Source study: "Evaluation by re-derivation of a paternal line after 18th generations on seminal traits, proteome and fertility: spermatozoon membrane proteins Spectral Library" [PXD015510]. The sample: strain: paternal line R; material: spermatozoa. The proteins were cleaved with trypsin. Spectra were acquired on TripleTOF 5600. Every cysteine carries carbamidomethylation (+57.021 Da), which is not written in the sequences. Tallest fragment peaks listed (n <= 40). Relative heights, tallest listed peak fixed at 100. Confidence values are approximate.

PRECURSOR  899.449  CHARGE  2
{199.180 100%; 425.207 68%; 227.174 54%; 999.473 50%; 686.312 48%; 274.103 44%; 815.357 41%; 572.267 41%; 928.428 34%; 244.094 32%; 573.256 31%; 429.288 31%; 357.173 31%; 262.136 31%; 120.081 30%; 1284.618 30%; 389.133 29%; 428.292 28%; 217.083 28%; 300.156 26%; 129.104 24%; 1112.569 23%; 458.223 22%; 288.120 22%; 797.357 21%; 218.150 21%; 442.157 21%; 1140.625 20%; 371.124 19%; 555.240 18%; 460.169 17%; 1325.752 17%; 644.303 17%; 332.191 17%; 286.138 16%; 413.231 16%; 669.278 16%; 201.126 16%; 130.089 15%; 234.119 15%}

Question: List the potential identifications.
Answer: LLADTGDLALENFYDK
Estimated confidence: 99%

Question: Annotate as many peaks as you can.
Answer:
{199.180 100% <a2>; 425.207 68% <y3>; 227.174 54% <b2>; 999.473 50% <y8>; 686.312 48% <y5>; 274.103 44% <internal DTG>; 815.357 41% <y6>; 572.267 41% <y4>; 928.428 34% <y7>; 244.094 32% <internal EN>; 573.256 31% <unassigned>; 429.288 31% <unassigned>; 357.173 31% <internal LEN>; 262.136 31% <y2>; 120.081 30% <F immonium>; 1284.618 30% <y11>; 389.133 29% <unassigned>; 428.292 28% <unassigned>; 217.083 28% <internal DT>; 300.156 26% <internal LAD>; 129.104 24% <unassigned>; 1112.569 23% <b11>; 458.223 22% <unassigned>; 288.120 22% <internal ADT>; 797.357 21% <y6-H2O>; 218.150 21% <unassigned>; 442.157 21% <unassigned>; 1140.625 20% <unassigned>; 371.124 19% <unassigned>; 555.240 18% <y4-NH3>; 460.169 17% <unassigned>; 1325.752 17% <unassigned>; 644.303 17% <unassigned>; 332.191 17% <unassigned>; 286.138 16% <internal GDL>; 413.231 16% <b4>; 669.278 16% <y5-NH3>; 201.126 16% <unassigned>; 130.089 15% <unassigned>; 234.119 15% <unassigned>}